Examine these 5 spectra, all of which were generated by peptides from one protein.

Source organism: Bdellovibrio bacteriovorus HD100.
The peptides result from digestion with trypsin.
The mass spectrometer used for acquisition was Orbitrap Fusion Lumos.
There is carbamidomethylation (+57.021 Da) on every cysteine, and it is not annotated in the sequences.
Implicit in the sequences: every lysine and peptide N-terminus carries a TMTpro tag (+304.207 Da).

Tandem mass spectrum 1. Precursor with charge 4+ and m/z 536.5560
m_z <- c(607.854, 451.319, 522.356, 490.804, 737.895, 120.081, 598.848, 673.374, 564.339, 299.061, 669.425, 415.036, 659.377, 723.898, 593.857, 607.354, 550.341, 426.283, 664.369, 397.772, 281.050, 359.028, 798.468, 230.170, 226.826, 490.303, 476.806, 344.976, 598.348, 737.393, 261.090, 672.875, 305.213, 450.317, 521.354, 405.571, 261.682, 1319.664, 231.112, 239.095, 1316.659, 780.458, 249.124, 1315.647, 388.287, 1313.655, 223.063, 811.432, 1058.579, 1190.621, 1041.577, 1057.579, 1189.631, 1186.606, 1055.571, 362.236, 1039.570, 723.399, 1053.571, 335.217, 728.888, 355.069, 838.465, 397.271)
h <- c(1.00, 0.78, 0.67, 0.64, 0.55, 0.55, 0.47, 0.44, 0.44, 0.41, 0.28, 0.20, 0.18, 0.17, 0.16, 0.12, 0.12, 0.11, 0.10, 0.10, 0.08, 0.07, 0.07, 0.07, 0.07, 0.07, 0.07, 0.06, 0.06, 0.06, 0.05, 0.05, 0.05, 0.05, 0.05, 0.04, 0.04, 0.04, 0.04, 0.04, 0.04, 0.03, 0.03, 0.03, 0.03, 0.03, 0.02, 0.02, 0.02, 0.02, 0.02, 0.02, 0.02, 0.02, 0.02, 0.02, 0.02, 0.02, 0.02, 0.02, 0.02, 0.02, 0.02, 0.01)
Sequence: GKGEFSMEFAK, very high, 99%
Assigned peaks:
120.081	imm F
261.090	ME internal
261.682	y2^2
305.213	tag ion
335.217	y3^2
362.236	b1
397.772	b2^2
426.283	b3^2
451.319	y1
490.804	b4^2
522.356	y2
564.339	b5^2
598.848	b6-H2O^2
607.854	b6^2
664.369	b7-H2O^2
669.425	y3
673.374	b7^2
728.888	b8-H2O^2
737.895	b8^2
780.458	y4-H2O
798.468	y4
811.432	b9^2

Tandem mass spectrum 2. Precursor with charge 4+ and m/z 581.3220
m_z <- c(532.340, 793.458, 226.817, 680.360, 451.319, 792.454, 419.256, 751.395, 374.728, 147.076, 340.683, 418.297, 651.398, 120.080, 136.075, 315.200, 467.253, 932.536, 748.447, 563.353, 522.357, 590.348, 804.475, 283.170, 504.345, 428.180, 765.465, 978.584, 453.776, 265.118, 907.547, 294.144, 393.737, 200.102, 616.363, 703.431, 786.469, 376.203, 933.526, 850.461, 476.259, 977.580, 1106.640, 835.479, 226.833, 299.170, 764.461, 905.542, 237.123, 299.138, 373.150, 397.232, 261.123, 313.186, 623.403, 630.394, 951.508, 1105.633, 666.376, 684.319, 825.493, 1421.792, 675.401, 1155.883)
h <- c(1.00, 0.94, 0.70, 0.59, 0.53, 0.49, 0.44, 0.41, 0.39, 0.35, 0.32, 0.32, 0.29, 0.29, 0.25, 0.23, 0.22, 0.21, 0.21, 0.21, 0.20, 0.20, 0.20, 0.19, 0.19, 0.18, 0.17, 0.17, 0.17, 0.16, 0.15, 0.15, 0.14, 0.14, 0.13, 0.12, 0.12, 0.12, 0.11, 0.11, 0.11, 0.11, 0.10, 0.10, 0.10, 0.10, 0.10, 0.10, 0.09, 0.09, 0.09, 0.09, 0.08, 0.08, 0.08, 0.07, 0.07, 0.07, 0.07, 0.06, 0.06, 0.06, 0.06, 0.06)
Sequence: LM[Oxidation]DAVTYYLPSPAEK, high, 90%
Assigned peaks:
136.075	imm Y
374.728	y4^2
418.297	b1
428.180	TYY internal
451.319	y1
616.363	b3-CH4SO
651.398	y3
680.360	b3
748.447	y4
751.395	b4
786.469	b5-CH4SO
835.479	y5
850.461	b5
932.536	y6
951.508	b6

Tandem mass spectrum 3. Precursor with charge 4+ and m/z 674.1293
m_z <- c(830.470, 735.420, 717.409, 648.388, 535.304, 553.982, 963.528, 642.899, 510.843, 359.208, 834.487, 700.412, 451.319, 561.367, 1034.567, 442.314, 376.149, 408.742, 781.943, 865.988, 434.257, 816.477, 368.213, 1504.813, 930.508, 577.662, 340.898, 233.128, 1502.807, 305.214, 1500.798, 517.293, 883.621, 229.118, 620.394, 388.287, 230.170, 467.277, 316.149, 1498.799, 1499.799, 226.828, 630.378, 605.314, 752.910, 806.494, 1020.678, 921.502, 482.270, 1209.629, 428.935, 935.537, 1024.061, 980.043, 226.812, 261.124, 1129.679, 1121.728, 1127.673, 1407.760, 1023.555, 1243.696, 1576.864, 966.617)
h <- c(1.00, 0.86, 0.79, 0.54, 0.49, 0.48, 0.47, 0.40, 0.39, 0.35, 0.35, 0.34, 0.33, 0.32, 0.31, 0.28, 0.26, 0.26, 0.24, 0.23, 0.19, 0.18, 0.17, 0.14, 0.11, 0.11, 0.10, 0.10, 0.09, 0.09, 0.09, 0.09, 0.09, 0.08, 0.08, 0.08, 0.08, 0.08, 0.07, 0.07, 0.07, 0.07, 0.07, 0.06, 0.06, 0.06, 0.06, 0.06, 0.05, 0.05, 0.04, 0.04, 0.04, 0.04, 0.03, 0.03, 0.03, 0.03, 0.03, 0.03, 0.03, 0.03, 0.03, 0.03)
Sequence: ETISVEAPYDYTHKK, very high, 99%
Assigned peaks:
229.118	VE internal
233.128	PY-CO internal
261.124	PY internal
305.214	tag ion
316.149	SVE internal
340.898	y3^3
376.149	PYD internal
428.935	y5^3
434.257	b1
442.314	y2^2
451.319	y1
467.277	y6^3
510.843	y3^2
517.293	b2-H2O
535.304	b2
553.982	y8^3
561.367	y4^2
577.662	y9^3
620.394	a3
630.378	b3-H2O
642.899	y5^2
648.388	b3
700.412	y6^2
717.409	b4-H2O
735.420	b4
781.943	y7^2
806.494	a5
816.477	b5-H2O
830.470	y8^2
834.487	b5
865.988	y9^2
883.621	y2
921.502	y10-H2O^2
930.508	y10^2
935.537	a6
963.528	b6
980.043	y11^2
1020.678	y3
1023.555	y12^2
1024.061	y12^2+i
1034.567	b7
1121.728	y4

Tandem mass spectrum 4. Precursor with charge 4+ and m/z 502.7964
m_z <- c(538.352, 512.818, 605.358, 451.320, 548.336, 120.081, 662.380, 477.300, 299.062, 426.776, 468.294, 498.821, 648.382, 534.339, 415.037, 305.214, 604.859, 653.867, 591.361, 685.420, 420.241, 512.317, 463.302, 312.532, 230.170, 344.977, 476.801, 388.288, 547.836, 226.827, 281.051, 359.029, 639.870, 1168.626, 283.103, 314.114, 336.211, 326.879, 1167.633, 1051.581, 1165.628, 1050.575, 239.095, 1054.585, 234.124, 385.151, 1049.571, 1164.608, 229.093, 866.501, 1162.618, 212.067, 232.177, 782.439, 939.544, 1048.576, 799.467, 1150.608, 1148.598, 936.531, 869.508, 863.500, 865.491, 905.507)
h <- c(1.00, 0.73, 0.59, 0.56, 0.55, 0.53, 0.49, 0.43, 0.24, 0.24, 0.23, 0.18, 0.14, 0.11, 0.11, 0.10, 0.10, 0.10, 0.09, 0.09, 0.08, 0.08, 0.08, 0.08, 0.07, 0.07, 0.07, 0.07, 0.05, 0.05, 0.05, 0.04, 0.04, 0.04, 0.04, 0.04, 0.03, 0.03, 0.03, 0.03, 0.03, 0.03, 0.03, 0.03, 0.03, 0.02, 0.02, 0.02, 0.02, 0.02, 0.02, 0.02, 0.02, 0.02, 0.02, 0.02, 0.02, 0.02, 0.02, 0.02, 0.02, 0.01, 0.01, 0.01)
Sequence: DKTAANNFSK, very high, 99%
Assigned peaks:
120.081	imm F
229.093	NN internal
305.214	tag ion
420.241	b1
426.776	b2^2
451.320	y1
468.294	b3-H2O^2
477.300	b3^2
512.818	b4^2
538.352	y2
548.336	b5^2
605.358	b6^2
653.867	b7-NH3^2
662.380	b7^2
685.420	y3
782.439	y4-NH3
799.467	y4

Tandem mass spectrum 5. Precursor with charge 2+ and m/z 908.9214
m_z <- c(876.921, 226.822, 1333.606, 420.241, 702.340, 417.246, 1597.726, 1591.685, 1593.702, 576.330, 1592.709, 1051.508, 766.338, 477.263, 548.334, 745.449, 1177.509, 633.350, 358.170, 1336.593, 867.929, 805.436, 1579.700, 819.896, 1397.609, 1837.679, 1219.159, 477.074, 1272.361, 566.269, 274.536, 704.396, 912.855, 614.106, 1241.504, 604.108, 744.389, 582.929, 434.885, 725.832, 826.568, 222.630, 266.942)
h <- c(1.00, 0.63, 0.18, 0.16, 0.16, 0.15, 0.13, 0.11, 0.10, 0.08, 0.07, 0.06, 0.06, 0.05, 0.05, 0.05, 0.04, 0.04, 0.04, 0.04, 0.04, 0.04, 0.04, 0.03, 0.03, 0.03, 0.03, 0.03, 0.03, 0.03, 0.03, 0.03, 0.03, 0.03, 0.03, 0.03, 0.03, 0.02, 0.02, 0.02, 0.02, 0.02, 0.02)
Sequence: DGVGATMDSM[Oxidation]DLER, very high, 99%
Assigned peaks:
417.246	y3
420.241	b1
477.263	b2
548.334	a3
576.330	b3
633.350	b4
702.340	y6-CH4SO
704.396	b5
766.338	y6
805.436	b6
876.921	parent-CH4SO^2
1051.508	b8
1177.509	y11-CH4SO
1241.504	y11
1333.606	y13-CH4SO
1336.593	b11-CH4SO
1397.609	y13

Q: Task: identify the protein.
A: Elongation factor G 2 (fusA2, Q6MP77).

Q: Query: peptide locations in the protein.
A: DGVGATMDSMDLER (47-60), LMDAVTYYLPSPAEK (273-287), DKTAANNFSK (416-425), ETISVEAPYDYTHKK (484-498), GKGEFSMEFAK (667-677).

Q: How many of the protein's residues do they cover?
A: Coverage = 65/702 residues = 9%.